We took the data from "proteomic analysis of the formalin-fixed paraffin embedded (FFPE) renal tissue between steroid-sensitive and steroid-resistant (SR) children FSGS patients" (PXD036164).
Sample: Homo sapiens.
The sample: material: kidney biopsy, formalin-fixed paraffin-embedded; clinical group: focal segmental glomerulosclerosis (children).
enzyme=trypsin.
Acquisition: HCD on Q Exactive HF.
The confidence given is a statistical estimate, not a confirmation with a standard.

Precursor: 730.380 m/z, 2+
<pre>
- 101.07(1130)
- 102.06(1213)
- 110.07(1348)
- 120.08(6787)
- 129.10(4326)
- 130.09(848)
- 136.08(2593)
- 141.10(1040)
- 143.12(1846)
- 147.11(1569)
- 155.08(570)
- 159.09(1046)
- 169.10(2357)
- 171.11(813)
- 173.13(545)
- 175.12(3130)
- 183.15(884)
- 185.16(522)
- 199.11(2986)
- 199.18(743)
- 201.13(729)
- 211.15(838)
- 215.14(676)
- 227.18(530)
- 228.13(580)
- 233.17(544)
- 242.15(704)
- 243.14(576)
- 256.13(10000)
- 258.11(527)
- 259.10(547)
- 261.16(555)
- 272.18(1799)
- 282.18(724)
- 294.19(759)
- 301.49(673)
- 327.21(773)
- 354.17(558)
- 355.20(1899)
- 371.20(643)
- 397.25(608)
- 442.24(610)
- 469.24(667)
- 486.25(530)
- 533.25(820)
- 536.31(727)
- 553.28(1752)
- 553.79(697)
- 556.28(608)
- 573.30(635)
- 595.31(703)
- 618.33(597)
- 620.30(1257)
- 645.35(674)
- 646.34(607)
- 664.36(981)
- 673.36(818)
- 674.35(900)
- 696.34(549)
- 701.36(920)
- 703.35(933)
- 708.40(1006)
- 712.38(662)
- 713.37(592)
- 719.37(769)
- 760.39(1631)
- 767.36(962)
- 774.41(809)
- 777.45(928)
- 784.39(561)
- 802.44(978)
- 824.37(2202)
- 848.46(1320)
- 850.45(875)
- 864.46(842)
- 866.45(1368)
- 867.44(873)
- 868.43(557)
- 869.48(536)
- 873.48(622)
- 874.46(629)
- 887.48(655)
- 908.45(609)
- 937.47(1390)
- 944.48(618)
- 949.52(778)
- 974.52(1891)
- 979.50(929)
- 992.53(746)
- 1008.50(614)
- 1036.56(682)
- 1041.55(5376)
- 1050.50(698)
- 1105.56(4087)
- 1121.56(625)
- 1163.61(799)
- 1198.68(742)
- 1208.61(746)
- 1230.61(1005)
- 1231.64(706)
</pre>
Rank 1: (fo)-AVGVPALGFSPM(ox)NR
Confidence in the match: 0.70
Close rivals: (fo)-AVGVPALGFSP(ox)MNR (0.15)
The fragments leave the site open.
Source protein: Aminoacylase-1 (ACY1, Q03154)
Taxon: Homo sapiens
Fragment matches (best match): 120.08 F immonium; 171.11 a(2); 175.12 y(1); 199.11 b(2); 228.13 a(3); 242.15 ALG internal; 256.13 b(3); 282.18 PAL internal; 327.21 a(4); 355.20 b(4); 469.24 y(8)++; 533.25 y(4); 553.28 y(10)++; 556.28 y(5)-CH4SO; 573.30 PALGFS internal; 767.36 y(6); 824.37 y(7); 937.47 y(8); 1008.50 y(9); 1041.55 y(10)-CH4SO; 1105.56 y(10)